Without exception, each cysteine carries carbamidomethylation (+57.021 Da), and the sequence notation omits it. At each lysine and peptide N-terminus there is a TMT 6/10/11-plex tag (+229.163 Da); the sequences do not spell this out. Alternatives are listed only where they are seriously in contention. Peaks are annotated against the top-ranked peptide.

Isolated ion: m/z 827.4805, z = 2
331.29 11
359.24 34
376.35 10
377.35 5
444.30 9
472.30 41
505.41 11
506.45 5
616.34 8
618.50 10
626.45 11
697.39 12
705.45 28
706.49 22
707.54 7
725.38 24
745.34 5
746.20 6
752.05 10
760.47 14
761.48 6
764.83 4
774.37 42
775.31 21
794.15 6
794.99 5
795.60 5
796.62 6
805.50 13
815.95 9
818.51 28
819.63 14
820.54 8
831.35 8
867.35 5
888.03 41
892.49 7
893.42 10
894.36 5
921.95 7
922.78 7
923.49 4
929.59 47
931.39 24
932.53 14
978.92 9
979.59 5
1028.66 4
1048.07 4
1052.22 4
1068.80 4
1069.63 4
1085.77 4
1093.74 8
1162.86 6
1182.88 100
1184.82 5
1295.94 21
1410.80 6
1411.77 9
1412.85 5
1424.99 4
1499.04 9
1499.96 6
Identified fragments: 1182.88 [y11] | 929.59 [y8] | 472.30 [b2] | 359.24 [b1] | 818.51 [prec-H2O^2+] | 725.38 [b5] | 1295.94 [y12] | 697.39 [a5] | 331.29 [a1] | 626.45 [b4] | 444.30 [a2] | 1093.74 [b9] | 1028.66 [y9] | 1085.77 [y10] | 923.49 [b7]
Putative peptide: ELPGVPTAVWTVR, probability 99%
PTMs: only the fixed ones | Theoretical neutral mass: 1652.9453 Da | Bond coverage: 7 of 12 | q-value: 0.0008 | Termini: one end was not made by the enzyme | Residues the ladder does not order: P6-T7, A8-V9, W10-R13

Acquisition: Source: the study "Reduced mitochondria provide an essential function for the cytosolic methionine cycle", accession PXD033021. The sample originates from Paratrimastix pyriformis. The digest was prepared with trypsin. Mass spectrometer: Orbitrap Fusion. Fragmentation method: CID. The fragment scans are low resolution (about ±0.5 m/z).